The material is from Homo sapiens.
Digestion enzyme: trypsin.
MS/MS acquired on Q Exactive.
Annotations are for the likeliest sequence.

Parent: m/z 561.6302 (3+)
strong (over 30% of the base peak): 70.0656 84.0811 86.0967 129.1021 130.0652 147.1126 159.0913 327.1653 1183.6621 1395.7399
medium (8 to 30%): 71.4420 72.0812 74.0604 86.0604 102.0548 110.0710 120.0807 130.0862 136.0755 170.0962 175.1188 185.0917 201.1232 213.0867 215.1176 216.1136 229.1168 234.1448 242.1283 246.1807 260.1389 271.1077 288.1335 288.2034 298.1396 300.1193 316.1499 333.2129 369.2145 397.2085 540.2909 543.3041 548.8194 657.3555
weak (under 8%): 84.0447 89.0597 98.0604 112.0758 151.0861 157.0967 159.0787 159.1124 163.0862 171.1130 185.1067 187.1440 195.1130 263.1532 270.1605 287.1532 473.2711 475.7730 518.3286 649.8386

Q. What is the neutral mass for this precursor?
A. 1681.869 Da, the result of (m/z minus 1.00728) times 3.

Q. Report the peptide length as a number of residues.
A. Peptide length = 16 residues.

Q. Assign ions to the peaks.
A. {"immonium P": 70.0656, "y1^2": 74.0604, "immonium K-NH3": 84.0811, "immonium L/I": 86.0967, "y1-H2O": 129.1021, "y1-NH3": 130.0862, "y1": 147.1126, "immonium W": 159.0913, "y2": 234.1448, "a2": 260.1389, "b2": 288.1335, "internal PDS": 300.1193, "internal SPAA": 327.1653, "y5": 473.2711, "y11^2": 548.8194, "y7": 657.3555, "y12": 1183.6621, "y14": 1395.7399}

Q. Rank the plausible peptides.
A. {"WTPDSPTIKPSPAASK": "near certain"}

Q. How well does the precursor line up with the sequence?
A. Since the calculated m/z is 561.6298, the error works out to +0.7 ppm.